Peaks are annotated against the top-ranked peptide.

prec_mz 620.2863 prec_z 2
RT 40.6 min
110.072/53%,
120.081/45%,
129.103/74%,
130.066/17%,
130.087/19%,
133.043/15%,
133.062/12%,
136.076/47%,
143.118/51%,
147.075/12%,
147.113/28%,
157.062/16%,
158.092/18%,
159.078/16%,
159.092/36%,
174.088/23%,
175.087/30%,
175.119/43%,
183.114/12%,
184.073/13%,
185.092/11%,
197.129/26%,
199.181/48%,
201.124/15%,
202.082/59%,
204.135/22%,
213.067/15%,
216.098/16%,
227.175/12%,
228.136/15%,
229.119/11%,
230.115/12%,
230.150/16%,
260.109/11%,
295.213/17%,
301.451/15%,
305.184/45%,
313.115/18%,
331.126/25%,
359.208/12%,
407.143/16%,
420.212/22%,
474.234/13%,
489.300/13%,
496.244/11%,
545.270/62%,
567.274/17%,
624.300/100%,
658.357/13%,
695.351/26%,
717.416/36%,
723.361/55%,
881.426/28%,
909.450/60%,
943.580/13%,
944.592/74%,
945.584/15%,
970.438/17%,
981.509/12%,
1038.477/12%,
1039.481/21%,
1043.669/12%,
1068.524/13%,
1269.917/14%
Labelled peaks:
147.113: y1+
420.212: y3+
567.274: y4+
624.300: y5+
723.361: y6+
909.450: y7+
1038.477: y8+
202.082: b2+
331.126: b3+
129.103: y1-H2O+
130.087: y1-NH3+
230.150: y2-H2O+
184.073: b2-H2O+
313.115: b3-H2O+
174.088: a2+
120.081: imm(F)
159.092: imm(W)
Best match: NSEWVGFD(cam)TK (prob. 0.55)
Precursor neutral mass: 1238.558 Da

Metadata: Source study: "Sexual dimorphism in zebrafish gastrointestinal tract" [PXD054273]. Sample species: Danio rerio. The sample: material: gastrointestinal tract. Digestion was done with trypsin. Which instrument and fragmentation? Q Exactive HF and HCD.